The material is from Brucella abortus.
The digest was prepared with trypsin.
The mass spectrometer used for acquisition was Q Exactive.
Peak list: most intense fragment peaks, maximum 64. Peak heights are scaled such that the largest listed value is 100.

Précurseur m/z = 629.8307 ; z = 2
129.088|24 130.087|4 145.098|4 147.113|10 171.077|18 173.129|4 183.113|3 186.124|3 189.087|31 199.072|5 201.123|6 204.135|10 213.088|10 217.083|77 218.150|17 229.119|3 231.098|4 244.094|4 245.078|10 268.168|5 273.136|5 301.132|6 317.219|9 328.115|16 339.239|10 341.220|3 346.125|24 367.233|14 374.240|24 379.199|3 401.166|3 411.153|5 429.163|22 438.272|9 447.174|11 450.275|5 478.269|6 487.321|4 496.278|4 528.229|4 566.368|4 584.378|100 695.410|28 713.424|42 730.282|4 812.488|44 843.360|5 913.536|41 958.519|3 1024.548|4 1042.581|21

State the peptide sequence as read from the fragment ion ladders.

The uncharged mass of the precursor at m/z 629.8307 (2+) is 1257.647 Da.

y ions, from the C-terminus, starting at water plus a proton (19.018):
y1 147.113: +128.095 = K
y2 218.150: +71.037 = A
y3 317.219: +99.069 = V
y4 374.240: +57.021 = G
y5 487.321: +113.081 = L/I
y6 584.378: +97.057 = P
y7 713.424: +129.046 = E
y8 812.488: +99.064 = V
y9 913.536: +101.048 = T
y10 1042.581: +129.045 = E
The gap from the last y ion to the whole peptide (MH+) is 216.07, which corresponds to maybe D + T, or E + S; order not shown

The b series goes from the N-terminus, and its starting value is a proton (1.007):
b2 217.083: +216.076 = maybe D + T, or E + S; order not shown
b3 346.125: +129.042 = E
b4 447.174: +101.049 = T

Result: [216.076 Da]ETVEPLGVAK, incomplete where a mass is shown. Leu and Ile weigh the same, so both are written L.

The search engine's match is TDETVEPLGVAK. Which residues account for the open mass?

TD accounts for the 216.076 gap (calc. 216.075).
Peptide mass: 1257.645 Da (calculated).

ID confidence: 0.99
Interpreted peaks: 147.113 y1+; 218.150 y2+; 317.219 y3+; 374.240 y4+; 487.321 y5+; 584.378 y6+; 713.424 y7+; 812.488 y8+; 913.536 y9+; 1042.581 y10+; 217.083 b2+; 346.125 b3+; 447.174 b4+; 130.087 y1-NH3+; 201.123 y2-NH3+; 695.410 y7-H2O+; 199.072 b2-H2O+; 328.115 b3-H2O+; 429.163 b4-H2O+; 528.229 b5-H2O+; 189.087 a2+; 213.088 ET-H2O internal; 229.119 VE internal; 231.098 ET internal; 245.078 DE internal; 268.168 PLG internal; 341.220 LGVA internal; 367.233 PLGV internal; 438.272 PLGVA internal